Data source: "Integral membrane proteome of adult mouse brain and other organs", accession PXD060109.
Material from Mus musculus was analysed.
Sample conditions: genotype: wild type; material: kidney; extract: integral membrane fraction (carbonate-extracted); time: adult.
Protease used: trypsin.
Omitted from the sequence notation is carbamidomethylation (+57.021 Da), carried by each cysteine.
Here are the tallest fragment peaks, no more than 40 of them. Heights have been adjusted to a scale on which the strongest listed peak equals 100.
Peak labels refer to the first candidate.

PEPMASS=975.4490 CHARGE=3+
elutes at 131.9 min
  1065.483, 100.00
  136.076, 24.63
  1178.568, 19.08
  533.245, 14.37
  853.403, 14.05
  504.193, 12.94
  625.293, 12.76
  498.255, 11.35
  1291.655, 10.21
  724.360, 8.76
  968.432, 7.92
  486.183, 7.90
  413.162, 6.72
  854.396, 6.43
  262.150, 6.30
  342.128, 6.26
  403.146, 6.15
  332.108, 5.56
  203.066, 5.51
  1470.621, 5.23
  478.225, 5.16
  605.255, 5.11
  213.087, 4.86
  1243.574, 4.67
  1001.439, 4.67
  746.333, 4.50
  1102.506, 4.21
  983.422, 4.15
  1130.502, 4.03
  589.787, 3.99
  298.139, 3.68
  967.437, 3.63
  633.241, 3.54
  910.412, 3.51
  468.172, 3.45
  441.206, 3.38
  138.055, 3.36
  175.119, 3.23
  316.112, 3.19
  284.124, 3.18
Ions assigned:
y_9 1065.483
Imm-Y 136.076
y_10 1178.568
y_9²⁺ 533.245
y_7 853.403
b_5 504.193
y_5 625.293
int(PASLE) 498.255
y_11 1291.655
y_6 724.360
y_8 968.432
b_5-H2O 486.183
b_9-H2O 854.396
y_2 262.150
int(PDE) 342.128
b_4 403.146
b_3 332.108
b_2 203.066
b_15 1470.621
y_4 478.225
int(PD) 213.087
b_10 1001.439
b_10-H2O 983.422
y_10²⁺ 589.787
int(PEA) 298.139
y_1 175.119
int(DEA) 316.112
Proposed peptide: SDEATPASLEPEADGYLLPDEVFSESR
P(correct): 99%
Competing matches: -
Modified residues: none | Formula: C126H190N30O50 | Precursor error: +0.2 ppm | Explained intensity: 86% | Organism: Mus musculus | Residues the ladder does not order: S1-D2, P6-E10, P11-G15, S24-E25